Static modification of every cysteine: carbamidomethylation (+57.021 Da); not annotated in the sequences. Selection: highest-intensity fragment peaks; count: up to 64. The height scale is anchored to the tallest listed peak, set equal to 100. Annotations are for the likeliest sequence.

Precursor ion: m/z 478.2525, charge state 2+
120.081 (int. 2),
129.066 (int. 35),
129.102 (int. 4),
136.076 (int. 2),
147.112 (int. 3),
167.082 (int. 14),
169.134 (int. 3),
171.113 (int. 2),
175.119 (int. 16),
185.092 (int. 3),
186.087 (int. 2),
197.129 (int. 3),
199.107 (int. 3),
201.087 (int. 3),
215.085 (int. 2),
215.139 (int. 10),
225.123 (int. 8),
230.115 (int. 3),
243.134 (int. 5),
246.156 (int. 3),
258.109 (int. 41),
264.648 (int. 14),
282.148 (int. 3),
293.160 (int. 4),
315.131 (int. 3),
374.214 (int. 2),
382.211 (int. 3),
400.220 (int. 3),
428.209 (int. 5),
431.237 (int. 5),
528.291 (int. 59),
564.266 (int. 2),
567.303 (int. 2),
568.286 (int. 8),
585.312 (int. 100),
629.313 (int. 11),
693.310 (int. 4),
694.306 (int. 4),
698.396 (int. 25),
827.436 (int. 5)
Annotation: [(175.119, "y1"), (246.156, "y2"), (374.214, "y3"), (431.237, "y4"), (528.291, "y5"), (264.648, "y5(2+)"), (585.312, "y6"), (293.160, "y6(2+)"), (698.396, "y7"), (827.436, "y8"), (129.066, "b2"), (258.109, "b3"), (428.209, "b5"), (568.286, "y6-17"), (230.115, "a3"), (400.220, "a5"), (171.113, "internal-LG"), (186.087, "internal-GQ"), (201.087, "internal-AE"), (215.139, "internal-EL-28"), (225.123, "internal-EL-18"), (243.134, "internal-EL")]
Putative IDs:
1. GAELGPGQAR	confident, 99%
PTMs: none | Chemical formula: C39H66N14O14 | Calculated monoisotopic mass: 954.4883 Da | Cleavages seen: 8 of 9 | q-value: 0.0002 | Protein match: Cadherin 3 (CDH3, A0A8I3NT32) | Observed mass: 954.490 Da | Order not fixed by the main ion series: G1-A2

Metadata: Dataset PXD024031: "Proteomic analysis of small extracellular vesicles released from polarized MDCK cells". Sample species: Canis lupus familiaris. Recorded for this sample: strain: MDCK; material: small extracellular vesicles (100,000 g pellet) from conditioned medium; medium: culture medium without fetal bovine serum. Peptides were generated by digestion with trypsin. Data acquired on Q Exactive.